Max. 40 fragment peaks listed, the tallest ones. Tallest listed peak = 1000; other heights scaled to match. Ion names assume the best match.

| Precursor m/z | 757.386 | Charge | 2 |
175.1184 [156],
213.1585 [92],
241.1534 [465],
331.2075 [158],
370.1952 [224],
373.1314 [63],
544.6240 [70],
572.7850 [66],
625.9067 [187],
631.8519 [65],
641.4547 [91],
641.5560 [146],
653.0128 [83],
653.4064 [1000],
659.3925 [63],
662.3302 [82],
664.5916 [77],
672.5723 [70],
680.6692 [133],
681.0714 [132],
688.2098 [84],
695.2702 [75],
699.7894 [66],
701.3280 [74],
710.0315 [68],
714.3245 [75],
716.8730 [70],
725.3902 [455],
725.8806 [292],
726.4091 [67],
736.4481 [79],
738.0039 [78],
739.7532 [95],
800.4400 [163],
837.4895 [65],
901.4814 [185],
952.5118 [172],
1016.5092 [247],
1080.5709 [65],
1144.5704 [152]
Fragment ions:
175.12  y1
331.21  y3
653.41  y6
800.44  y7
901.48  y8
1016.51  y9
1144.57  y10
572.79  y10++
241.15  b2
370.20  b3
714.32  b6
837.49  y8-CH4SO
952.51  y9-CH4SO
1080.57  y10-CH4SO
213.16  a2
373.13  internal EQD
Candidate peptides:
* (+27.99)-IVEQDTM(+15.99)PPKGVR (85%)
* another sequence or form (15%)
Modifications: formylation on the N-terminus and oxidation on M7
Monoisotopic mass: 1512.7606 Da
Explained intensity: 55%
Measured neutral mass: 1512.757 Da

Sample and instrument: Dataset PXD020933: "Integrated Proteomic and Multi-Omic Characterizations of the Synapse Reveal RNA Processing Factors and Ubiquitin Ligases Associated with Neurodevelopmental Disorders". The study's record names Homo sapiens and Mus musculus. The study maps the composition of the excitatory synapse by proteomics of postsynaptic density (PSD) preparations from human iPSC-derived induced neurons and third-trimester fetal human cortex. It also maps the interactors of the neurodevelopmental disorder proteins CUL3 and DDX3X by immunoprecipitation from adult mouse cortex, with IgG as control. Conditions of this sample: material: cortex; genotype: wild type; treatment: immunoprecipitation with anti-DDX3X; time: adult; extract: immunoprecipitate. The enzyme used for digestion was trypsin. These are HCD spectra acquired on Q Exactive.